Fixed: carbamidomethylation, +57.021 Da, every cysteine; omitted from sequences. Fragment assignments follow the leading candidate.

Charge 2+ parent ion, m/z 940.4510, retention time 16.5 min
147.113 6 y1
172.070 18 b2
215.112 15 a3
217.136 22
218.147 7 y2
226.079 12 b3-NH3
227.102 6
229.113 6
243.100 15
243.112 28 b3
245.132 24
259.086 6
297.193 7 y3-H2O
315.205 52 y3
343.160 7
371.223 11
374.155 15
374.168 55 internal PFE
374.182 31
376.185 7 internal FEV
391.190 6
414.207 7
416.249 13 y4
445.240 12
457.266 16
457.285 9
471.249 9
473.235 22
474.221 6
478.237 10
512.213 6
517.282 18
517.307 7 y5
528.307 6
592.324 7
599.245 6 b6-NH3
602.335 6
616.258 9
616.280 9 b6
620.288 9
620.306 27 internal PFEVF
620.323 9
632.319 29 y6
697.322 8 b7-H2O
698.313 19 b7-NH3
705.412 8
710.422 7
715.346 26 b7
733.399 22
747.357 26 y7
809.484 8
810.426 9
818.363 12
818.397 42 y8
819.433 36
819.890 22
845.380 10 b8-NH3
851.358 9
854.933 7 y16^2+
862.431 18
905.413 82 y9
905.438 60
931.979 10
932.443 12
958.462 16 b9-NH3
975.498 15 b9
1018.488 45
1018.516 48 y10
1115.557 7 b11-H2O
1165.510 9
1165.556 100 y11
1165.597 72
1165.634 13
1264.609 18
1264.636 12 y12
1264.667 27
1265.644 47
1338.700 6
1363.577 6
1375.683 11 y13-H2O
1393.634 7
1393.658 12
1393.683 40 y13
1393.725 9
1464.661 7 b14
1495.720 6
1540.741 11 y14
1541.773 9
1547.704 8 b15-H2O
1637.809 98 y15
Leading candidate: NGAPFEVFLSADDTTPAK
Confidence in the match: confident
Mods: none
Theoretical neutral mass: 1878.9000 Da
Mass error: -6.7 ppm
Intensity explained: 52%
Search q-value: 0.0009

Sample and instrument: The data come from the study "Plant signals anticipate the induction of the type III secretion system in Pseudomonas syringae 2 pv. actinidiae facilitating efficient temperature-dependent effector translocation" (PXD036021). Source species: Pseudomonas syringae. Digestion of the proteins employed trypsin. The measurements were made on TripleTOF 5600.